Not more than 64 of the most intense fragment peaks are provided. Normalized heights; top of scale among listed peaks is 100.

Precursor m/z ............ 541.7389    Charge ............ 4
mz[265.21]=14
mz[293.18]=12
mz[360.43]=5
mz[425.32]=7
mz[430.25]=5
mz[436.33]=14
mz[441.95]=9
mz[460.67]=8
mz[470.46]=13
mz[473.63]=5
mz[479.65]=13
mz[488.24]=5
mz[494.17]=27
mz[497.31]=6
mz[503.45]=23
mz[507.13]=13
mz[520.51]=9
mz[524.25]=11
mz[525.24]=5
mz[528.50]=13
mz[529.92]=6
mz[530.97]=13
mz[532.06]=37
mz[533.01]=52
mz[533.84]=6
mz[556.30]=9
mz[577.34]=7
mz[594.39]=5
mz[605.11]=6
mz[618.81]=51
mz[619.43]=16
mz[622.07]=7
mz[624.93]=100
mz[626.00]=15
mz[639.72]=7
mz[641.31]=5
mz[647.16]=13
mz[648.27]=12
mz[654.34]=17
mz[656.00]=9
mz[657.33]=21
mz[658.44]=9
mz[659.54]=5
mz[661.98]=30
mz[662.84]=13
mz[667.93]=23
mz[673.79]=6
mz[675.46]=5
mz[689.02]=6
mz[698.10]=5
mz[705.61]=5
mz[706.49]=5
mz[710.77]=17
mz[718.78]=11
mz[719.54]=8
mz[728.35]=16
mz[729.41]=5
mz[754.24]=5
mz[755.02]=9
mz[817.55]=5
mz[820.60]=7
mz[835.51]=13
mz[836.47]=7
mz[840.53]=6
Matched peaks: 265.21 a2, 293.18 b2, 425.32 y3, 503.45 b13(3+), 556.30 y4, 618.81 y16-H2O(3+), 624.93 y16(3+), 657.33 y5, 658.44 y5+i, 718.78 b12(2+), 728.35 y6, 729.41 y6+i
Peptide matches: {"YEDEFGSHKDDIATMFMK": "99%"}
Modified residues: none | Error: -1.1 ppm | Cleavages seen: 5 of 17 | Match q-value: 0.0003

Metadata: The specimen is from Magallana gigas. Recorded for this sample: material: gill mitochondria; extract: phosphoprotein-enriched mitochondrial proteins. The digesting enzyme was trypsin. Expect fragment mass errors of up to 0.5 m/z.